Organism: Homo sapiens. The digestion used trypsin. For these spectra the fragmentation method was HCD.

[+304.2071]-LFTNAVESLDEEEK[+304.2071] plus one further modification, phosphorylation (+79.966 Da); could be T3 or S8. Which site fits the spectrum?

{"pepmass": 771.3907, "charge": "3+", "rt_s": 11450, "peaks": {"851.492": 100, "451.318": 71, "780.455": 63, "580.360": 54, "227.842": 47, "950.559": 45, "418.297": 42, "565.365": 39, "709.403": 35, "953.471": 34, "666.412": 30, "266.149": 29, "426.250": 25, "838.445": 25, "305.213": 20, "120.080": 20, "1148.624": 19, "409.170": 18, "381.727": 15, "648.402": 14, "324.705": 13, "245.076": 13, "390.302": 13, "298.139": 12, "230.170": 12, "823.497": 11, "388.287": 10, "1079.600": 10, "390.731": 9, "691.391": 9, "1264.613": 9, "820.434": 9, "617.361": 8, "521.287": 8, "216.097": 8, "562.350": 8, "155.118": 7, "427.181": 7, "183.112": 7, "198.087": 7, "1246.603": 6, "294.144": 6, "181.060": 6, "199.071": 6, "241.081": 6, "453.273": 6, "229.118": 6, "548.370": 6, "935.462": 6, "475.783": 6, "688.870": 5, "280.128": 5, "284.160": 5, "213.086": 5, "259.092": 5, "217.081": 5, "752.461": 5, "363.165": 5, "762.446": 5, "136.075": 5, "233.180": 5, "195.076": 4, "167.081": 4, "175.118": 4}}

Supporting ion data: b4 at 780.455, b5 at 851.492 and b6 at 950.559. Fit: S8, not T3. The modified site is S8, giving [+304.2071]-LFTNAVES[+79.9663]LDEEEK[+304.2071].

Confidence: secure, 99%
Matched peaks:
imm. F: 120.08
int TN-H2O: 198.09
int TN: 216.10
int DE-CO: 217.08
int VE: 229.12
int EE-H2O: 241.08
int DE: 245.08
int EE: 259.09
whole tag: 305.21
int FTN: 363.17
a1: 390.30
b1: 418.30
y1: 451.32
y2-H2O: 562.35
b2: 565.37
y2: 580.36
b3-H2O: 648.40
b3: 666.41
y3-H2O: 691.39
y3: 709.40
a4: 752.46
b4-H2O: 762.45
b4: 780.46
y4-H2O: 820.43
a5: 823.50
y4: 838.45
b5: 851.49
y5-H2O: 935.46
b6: 950.56
y5: 953.47
b7: 1079.60
b8-H3PO4: 1148.62
b8: 1246.60
y8-H3PO4: 1264.61